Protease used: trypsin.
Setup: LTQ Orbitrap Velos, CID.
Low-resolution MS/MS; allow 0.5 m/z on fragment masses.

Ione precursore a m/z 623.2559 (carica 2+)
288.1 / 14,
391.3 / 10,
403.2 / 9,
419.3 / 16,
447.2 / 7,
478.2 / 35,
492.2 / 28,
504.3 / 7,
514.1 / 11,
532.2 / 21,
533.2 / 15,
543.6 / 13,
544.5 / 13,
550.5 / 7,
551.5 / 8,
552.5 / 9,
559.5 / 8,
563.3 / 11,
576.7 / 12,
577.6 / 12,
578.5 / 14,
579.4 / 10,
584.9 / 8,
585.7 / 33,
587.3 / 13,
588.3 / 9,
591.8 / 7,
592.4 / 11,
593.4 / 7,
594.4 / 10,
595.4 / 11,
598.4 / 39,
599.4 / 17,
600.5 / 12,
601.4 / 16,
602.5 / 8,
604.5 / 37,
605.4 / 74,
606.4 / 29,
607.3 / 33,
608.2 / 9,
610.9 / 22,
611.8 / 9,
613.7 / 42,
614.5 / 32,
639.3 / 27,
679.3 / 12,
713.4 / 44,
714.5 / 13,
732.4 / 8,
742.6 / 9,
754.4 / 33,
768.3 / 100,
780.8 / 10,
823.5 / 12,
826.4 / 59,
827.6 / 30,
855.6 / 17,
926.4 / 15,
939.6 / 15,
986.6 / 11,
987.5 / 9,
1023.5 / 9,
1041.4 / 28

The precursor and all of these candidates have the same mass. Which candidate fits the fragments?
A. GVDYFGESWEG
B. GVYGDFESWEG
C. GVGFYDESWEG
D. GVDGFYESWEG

GVYGDFESWEG, choice B. Counting the matched b and y ions gives 7 for A, 10 for B, 7 for C and 7 for D.

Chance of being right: 0.99
Assigned peaks: 391.3 y3, 478.2 y4, 607.3 y5, 754.4 y6, 926.4 y8, 492.2 b5, 639.3 b6, 768.3 b7, 855.6 b8, 1041.4 b9, 1023.5 b9-H2O, 608.2 y5 13C